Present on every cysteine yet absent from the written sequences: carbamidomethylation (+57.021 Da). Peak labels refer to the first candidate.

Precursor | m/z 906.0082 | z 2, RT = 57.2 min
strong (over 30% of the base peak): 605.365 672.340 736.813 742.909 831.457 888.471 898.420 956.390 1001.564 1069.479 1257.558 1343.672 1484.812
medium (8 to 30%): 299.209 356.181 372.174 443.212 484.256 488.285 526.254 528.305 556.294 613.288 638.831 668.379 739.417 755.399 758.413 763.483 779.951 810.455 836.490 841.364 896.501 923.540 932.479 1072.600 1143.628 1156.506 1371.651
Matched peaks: y8 831.457 | y9 +G 888.471 | y10 +L 1001.564 | y11 +A 1072.600 | y12 +A 1143.628 | y15 +PML 1484.812 | y15²⁺ 742.909 | b7 668.379 | b8 +A 739.417 | b9 +A 810.455 | b10 +L 923.540 | internal PMLAA 484.256
Sequence: VGGIPMLAALGPTGQTVTK, probability 0.90
Mass error: -0.2 ppm | Intensity explained: 37% | Cleavages seen: 6 of 18 | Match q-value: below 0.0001 | Neutral mass: 1810.002 Da | Residues the ladder does not order: V1-I4, P5-L7, P12-K19

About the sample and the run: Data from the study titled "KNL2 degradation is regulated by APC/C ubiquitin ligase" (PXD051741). organism=Arabidopsis thaliana. Conditions of this sample: extract: IgG bead affinity purification, in-gel tryptic digest. Protease for the digest: trypsin. Tandem mass spectra were obtained on maXis.